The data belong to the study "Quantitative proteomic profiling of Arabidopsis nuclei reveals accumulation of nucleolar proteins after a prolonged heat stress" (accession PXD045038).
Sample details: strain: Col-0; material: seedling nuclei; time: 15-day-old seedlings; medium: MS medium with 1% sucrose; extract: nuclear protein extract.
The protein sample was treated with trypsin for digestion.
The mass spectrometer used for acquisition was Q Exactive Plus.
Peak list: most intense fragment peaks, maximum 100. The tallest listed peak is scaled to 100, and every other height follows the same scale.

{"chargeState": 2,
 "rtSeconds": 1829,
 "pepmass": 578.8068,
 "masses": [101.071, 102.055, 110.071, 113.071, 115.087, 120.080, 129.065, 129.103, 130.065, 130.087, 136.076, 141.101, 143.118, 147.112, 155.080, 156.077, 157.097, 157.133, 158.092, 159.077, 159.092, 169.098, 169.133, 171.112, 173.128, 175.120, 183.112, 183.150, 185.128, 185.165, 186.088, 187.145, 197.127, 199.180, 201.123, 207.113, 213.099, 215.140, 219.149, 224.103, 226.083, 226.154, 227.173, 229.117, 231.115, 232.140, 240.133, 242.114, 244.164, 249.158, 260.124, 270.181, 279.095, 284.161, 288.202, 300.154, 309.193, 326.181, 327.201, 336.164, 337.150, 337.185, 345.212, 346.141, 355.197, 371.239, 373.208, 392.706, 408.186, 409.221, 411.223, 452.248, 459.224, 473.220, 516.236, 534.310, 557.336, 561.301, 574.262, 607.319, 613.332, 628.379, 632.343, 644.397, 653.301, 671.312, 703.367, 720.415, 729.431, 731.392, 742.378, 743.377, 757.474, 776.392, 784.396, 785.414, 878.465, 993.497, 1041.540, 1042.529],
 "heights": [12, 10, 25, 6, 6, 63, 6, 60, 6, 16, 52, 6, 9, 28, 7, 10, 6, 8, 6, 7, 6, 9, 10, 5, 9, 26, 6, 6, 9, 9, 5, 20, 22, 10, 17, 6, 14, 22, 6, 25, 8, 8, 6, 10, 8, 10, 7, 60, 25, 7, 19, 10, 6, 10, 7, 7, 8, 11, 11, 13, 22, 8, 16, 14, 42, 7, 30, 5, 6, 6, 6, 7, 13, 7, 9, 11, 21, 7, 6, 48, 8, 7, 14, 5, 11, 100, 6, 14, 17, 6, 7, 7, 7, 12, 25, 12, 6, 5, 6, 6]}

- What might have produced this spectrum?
  ASTIIPTM[Oxidation]IGH
Certainty: 99%

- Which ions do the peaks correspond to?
  imm(H)	110.071
y1	156.077
b2	159.077
y2	213.099
b3-H2O	242.114
b3	260.124
y3	326.181
y6 2+	336.164
a4	345.212
PTM[Oxidation] internal	346.141
b4-H2O	355.197
b4	373.208
y7 2+	392.706
y4-CH4SO	409.221
IPTM[Oxidation] internal	459.224
y4	473.220
y5	574.262
y6-CH4SO	607.319
y6-H2O	653.301
y6	671.312
y7	784.396

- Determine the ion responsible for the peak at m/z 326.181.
  m/z 326.181 is assigned as y3, that is, the last 3 residues (IGH), charge 1+.

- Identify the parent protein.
  Small ribosomal subunit protein uS19c (rps19, P56808), residues 37 to 47.